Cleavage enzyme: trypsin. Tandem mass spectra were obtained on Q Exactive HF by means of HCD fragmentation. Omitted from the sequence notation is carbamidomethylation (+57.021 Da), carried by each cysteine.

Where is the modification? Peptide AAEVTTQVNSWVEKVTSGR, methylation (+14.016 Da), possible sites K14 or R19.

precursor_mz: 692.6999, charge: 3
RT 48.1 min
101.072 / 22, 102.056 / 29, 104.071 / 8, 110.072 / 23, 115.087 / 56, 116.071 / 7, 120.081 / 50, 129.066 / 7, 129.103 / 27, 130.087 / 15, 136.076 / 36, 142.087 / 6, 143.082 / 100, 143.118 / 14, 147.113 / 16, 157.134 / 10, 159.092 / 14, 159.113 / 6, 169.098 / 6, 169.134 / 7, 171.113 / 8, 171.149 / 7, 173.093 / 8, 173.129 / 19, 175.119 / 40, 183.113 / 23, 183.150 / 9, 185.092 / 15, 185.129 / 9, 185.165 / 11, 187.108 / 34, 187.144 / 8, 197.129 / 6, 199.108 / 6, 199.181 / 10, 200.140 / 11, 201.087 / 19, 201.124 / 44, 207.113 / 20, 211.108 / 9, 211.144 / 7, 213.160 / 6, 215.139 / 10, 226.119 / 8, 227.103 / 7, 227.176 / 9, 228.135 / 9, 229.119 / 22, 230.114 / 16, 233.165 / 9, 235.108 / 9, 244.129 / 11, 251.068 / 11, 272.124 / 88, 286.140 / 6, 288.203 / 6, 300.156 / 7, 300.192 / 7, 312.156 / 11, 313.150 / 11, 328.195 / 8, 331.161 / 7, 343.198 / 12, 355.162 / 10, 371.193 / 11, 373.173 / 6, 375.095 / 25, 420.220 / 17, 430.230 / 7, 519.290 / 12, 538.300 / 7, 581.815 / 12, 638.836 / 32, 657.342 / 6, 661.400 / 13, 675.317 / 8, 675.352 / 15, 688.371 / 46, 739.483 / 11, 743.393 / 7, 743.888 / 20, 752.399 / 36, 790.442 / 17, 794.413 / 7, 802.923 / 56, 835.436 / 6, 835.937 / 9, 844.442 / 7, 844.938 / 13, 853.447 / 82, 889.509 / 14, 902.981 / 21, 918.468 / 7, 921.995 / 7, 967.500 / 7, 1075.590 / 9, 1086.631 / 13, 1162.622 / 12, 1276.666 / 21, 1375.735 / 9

Site assignment: K14 (AAEVTTQVNSWVEK(+14.02)VTSGR). Looking at y1+ at 175.119, y4+ at 420.220 and y5+ at 519.290, the match is with K14, not with R19.

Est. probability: 0.90
Peaks accounted for: 101.072 (Imm-Q), 102.056 (Imm-E), 115.087 (a2+), 143.082 (b2+), 159.092 (Imm-W), 173.093 (int. AE-CO), 173.129 (int. VT-CO), 175.119 (y1+), 183.113 (int. VT-H2O), 200.140 (int. QV-CO), 201.087 (int. AE), 201.124 (int. VT), 211.108 (int. EV-H2O), 228.135 (int. QV), 229.119 (int. EV), 230.114 (int. TQ), 244.129 (a3+), 272.124 (b3+), 300.156 (int. AEV), 313.150 (int. TTQ-H2O), 331.161 (int. TTQ), 343.198 (a4+), 371.193 (b4+), 420.220 (y4+), 430.230 (int. VTTQ), 519.290 (y5+), 538.300 (y9++), 581.815 (y10++), 638.836 (y11++), 661.400 (y6+), 688.371 (y12++), 743.393 (y13-H2O++), 743.888 (y13-NH3++), 752.399 (y13++), 790.442 (y7+), 794.413 (y14-NH3++), 802.923 (y14++), 844.442 (y15-H2O++), 844.938 (y15-NH3++), 853.447 (y15++), 889.509 (y8+), 902.981 (y16++), 967.500 (y17++), 1075.590 (y9+), 1162.622 (y10+), 1276.666 (y11+), 1375.735 (y12+)